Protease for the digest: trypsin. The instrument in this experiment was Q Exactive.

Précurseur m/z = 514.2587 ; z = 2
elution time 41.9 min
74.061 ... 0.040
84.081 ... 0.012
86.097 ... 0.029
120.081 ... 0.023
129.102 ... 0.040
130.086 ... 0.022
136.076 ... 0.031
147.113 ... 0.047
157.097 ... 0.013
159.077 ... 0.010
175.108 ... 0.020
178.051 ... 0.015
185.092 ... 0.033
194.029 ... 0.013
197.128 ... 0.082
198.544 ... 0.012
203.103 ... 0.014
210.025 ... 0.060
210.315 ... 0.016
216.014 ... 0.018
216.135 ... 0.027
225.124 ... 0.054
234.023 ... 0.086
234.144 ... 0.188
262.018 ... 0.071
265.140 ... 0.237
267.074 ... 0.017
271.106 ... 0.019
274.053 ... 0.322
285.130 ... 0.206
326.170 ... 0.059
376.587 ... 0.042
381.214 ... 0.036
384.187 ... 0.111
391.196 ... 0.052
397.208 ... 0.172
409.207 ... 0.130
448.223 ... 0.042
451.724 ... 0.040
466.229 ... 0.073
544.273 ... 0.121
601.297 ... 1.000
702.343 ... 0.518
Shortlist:
  LPDTFGSYK | fair, 80%
Measured neutral mass: 1026.503 Da
Peak labels:
| m/z | ion |
|---|---|
| 147.113 | y1 |
| 397.208 | y3 |
| 601.297 | y5 |
| 702.343 | y6 |
| 326.170 | b3 |
| 129.102 | y1-H2O |
| 130.086 | y1-NH3 |
| 409.207 | b4-H2O |
| 74.061 | immonium T |
| 84.081 | immonium K-NH3 |
| 86.097 | immonium L/I |
| 120.081 | immonium F |
| 136.076 | immonium Y |